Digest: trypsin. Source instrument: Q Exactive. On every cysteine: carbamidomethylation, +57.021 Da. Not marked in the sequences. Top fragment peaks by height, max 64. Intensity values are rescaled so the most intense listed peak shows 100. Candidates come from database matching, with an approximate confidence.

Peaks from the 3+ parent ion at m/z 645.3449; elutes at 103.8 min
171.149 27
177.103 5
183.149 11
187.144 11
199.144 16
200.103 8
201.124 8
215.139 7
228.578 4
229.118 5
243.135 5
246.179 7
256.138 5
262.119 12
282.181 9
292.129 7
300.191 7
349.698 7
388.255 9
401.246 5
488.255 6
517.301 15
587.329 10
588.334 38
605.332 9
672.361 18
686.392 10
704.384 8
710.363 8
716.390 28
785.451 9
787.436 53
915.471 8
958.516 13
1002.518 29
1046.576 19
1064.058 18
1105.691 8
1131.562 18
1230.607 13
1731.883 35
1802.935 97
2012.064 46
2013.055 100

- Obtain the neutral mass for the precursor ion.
  1933.013 Da [(m/z − 1.00728) × 3].

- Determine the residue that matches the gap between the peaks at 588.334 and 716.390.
  Observed difference: 128.056. Matching residue: glutamine (Q). Residue mass: 128.059.

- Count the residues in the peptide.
  19 residues.

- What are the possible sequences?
  VVTLSGFVESQAQAEAAVK (very strong, 99%)

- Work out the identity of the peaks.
    246.18 y2
  388.26 y4
  517.30 y5
  588.33 y6
  716.39 y7
  787.44 y8
  1002.52 y10
  1131.56 y11
  199.14 b2
  300.19 b3
  704.38 b7
  349.70 y7-H2O++
  282.18 b3-H2O
  686.39 b7-H2O
  785.45 b8-H2O
  171.15 a2
  292.13 int SGF

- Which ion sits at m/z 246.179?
  m/z 246.179 represents y2, namely the last 2 residues (VK), charge 1+.

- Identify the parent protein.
  Osmotically-inducible protein Y (osmY, A0A0F6BBA5, Salmonella typhimurium), residues 90 to 108; it is shared, with other genes numbering 3.